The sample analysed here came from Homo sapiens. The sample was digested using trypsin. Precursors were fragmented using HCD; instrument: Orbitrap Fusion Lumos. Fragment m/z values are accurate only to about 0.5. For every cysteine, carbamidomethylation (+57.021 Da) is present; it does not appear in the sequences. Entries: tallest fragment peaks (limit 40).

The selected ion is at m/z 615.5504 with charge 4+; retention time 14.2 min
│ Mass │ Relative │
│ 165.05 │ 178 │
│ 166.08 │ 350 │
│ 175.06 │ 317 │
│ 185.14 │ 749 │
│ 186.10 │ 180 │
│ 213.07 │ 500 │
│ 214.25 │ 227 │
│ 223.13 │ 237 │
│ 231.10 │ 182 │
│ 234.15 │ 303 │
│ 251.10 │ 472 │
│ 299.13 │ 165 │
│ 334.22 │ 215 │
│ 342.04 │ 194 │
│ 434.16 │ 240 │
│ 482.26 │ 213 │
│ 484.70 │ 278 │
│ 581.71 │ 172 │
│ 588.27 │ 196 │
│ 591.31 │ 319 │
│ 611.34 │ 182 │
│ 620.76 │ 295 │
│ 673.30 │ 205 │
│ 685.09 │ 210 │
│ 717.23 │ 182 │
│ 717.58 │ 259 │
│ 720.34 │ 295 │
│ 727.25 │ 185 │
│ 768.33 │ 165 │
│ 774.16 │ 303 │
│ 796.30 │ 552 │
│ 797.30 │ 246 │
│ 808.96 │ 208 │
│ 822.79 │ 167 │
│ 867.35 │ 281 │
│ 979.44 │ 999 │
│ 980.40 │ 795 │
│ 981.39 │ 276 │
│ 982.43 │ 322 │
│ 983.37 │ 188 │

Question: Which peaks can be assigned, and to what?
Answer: 175.06 -> y1 +R | 591.31 -> y5 | 720.34 -> y6 +E | 867.35 -> y7 +F | 434.16 -> y7++ | 982.43 -> y8 +D | 620.76 -> y10++ +EQ | 484.70 -> y12+++ +PD | 213.07 -> b2 +LV | 185.14 -> a2 | 983.37 -> y8 isotope

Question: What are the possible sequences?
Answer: LVPVERNAEPDEQDFEKSNSR (99%)

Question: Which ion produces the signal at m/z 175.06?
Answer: Ion: y1. m/z: 175.06. Corresponds to the last residue (R), charge 1+.